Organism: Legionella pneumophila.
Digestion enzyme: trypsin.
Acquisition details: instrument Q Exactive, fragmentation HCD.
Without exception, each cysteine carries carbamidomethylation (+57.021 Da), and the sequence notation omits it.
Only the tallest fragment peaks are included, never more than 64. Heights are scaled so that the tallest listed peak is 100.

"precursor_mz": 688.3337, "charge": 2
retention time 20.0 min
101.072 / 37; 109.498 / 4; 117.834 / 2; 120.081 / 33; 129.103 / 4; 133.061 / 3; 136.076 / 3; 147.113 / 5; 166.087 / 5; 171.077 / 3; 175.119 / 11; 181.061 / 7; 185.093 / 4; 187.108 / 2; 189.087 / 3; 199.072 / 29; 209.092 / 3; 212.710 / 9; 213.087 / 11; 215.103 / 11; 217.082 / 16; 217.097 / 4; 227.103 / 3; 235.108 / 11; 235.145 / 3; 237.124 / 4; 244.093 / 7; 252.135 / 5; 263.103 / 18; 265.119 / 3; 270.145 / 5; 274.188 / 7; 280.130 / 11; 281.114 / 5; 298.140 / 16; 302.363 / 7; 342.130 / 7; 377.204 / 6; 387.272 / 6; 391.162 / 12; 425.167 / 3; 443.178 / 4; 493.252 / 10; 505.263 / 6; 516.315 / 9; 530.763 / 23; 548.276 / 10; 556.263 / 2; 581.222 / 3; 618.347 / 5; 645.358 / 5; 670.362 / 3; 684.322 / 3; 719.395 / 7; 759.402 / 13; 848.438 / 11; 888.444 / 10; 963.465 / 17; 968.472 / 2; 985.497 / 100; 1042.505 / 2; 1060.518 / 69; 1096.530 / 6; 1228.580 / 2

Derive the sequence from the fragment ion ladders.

The precursor has m/z 688.3337 and charge 2+, which gives a neutral mass of 1374.653 Da.

The y series goes from the C-terminus, and its starting value is water plus a proton (19.018):
y1 175.119: +156.101 = R
y2 274.188: +99.069 = V
y3 387.272: +113.084 = L/I
y4 516.315: +129.043 = E
y5 645.358: +129.043 = E
y6 759.402: +114.044 = N
y7 888.444: +129.042 = E
y8 985.497: +97.053 = P
y10 1228.580: +243.083 = a gap, perhaps D + Q, or E + N, or G + W
Step from the last y ion to MH+: 147.08 = F

Starting from a proton (1.007), the b series reads from the N-terminus:
b2 263.103: +262.096 = a gap, perhaps D + F, or M + M
b3 391.162: +128.059 = Q

Given the precursor mass, the b ion at 263.103 and the y ion at 1228.580 break bonds that are 115.02 apart: D

The assignment is FDQPENEEIVR, and calculation gives its mass as 1374.642 Da. Caveat: nothing in these steps tells L from I.

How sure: 90%
Fragment assignments: y1 +R (175.119), y2 +V (274.188), y3 +I (387.272), y4 +E (516.315), y5 +E (645.358), y6 +N (759.402), y7 +E (888.444), y8 +P (985.497), y8++ (493.252), y10 +DQ (1228.580), b2 +FD (263.103), b3 +Q (391.162), y8-NH3 (968.472), y9-NH3 (1096.530), y9-H2O++ (548.276), a2 (235.108), imm(Q) (101.072), imm(F) (120.081)